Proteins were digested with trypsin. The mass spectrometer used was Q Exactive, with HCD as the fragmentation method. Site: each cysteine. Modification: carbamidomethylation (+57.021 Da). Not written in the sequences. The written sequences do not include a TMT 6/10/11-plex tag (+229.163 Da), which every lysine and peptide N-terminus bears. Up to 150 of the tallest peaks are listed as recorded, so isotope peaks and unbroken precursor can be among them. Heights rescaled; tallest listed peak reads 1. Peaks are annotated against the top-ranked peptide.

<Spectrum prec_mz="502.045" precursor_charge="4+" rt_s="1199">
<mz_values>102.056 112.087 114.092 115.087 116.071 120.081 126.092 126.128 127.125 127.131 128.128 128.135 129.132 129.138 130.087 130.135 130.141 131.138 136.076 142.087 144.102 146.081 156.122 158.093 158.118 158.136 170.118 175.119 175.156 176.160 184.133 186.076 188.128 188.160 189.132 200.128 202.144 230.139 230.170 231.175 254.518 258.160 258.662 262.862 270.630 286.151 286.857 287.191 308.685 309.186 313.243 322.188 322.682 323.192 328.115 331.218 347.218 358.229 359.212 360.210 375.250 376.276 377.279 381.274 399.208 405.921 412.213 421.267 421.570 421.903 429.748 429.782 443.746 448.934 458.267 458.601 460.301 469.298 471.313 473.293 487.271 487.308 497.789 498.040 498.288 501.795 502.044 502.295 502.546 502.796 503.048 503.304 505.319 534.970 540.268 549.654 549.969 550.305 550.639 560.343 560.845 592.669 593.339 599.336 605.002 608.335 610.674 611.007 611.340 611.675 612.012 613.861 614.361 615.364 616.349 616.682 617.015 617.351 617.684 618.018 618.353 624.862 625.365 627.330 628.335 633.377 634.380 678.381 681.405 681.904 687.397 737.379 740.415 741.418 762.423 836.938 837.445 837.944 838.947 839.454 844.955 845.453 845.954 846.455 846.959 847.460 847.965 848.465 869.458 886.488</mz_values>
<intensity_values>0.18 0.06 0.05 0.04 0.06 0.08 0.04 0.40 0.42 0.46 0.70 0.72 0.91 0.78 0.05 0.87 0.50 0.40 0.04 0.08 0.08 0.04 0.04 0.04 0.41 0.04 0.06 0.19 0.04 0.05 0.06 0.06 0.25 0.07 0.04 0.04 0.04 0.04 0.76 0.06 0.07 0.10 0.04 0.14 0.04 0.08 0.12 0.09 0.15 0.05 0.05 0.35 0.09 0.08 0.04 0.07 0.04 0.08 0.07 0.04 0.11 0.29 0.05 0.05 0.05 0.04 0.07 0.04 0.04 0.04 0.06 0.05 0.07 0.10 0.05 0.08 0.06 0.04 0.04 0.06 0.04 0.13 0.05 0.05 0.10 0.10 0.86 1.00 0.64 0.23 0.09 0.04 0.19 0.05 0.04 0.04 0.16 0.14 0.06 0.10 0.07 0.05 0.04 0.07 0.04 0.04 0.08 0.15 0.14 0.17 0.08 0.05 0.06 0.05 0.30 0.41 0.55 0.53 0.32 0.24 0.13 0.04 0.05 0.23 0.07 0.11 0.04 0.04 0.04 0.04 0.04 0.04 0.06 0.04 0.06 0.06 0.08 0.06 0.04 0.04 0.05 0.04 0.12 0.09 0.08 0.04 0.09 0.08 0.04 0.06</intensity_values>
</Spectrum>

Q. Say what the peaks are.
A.
102.06,immonium E
112.09,immonium R-NH3
126.13,reporter ion
127.13,reporter ion
127.13,reporter ion
128.13,reporter ion
128.14,reporter ion
129.13,reporter ion
129.14,reporter ion
130.14,reporter ion
130.14,reporter ion
131.14,reporter ion
230.17,tag ion
231.18,tag ion iso1
258.16,b2^2
258.66,b2^2 iso1
322.68,b3^2
331.22,a1
359.21,b1
376.28,y1
377.28,y1 iso1
443.75,b5^2
458.27,b7^3
458.60,b7^3 iso1
487.31,y2-H2O
497.79,precursor-NH3^4
498.04,precursor-NH3^4 iso1
498.29,b2-NH3
502.04,precursor^4
502.30,precursor^4 iso1
502.55,precursor^4 iso2
502.80,precursor^4 iso3
505.32,y2
549.65,y9^3
560.34,y5^2
560.85,y5^2 iso1
613.86,b6-NH3^2
614.36,b6-NH3^2 iso1
615.36,y3-H2O
616.35,y3-NH3
624.86,y6^2
625.37,y6^2 iso1
627.33,b3-NH3
628.34,b3-NH3 iso1
633.38,y3
634.38,y3 iso1
678.38,b7-NH3^2
681.41,y7^2
681.90,y7^2 iso1
740.42,b4-NH3
741.42,b4-NH3 iso1
762.42,y4
869.46,b5-NH3
886.49,b5

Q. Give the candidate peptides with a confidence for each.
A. ERELEKEQEK (almost certain)

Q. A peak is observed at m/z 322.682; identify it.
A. m/z: 322.682 | Ion: b3^2 | Description: the first 3 residues (ERE), charge 2+

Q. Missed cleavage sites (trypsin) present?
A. It contains 2, located after R2 and K6.

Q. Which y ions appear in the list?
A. y1, y2, y3, y4, y5, y6, y7 and y9.